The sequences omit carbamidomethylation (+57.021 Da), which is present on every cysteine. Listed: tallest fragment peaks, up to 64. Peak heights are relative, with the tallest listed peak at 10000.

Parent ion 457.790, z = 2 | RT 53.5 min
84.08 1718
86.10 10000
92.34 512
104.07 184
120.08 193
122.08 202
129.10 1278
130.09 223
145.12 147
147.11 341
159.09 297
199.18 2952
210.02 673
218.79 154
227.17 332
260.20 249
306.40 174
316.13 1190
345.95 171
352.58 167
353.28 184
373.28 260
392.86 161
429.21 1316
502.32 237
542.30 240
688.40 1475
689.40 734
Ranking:
1. IIWELIK 50%
2. LIWEILK 50%
The I/L forms fit the peaks equally well.
Measured neutral mass: 913.565 Da
Marked peaks (first sequence): 84.08 [immonium K-NH3]; 86.10 [immonium L/I]; 129.10 [y1-H2O+]; 130.09 [y1-NH3+]; 147.11 [y1+]; 159.09 [immonium W]; 199.18 [a2+]; 227.17 [b2+]; 260.20 [y2+]; 316.13 [int WE]; 373.28 [y3+]; 502.32 [y4+]; 542.30 [b4+]; 688.40 [y5+]

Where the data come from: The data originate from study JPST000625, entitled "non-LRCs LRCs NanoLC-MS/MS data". The sample is from Mus musculus. Recorded for this sample: material: neural progenitor cells (CD133+CD24–), lateral ganglionic eminence; genotype: Tet-on H2B-GFP transgenic; treatment: doxycycline pulse at E9.5; time: embryonic day 17.5. For digestion, trypsin was used. Recorded on Q Exactive.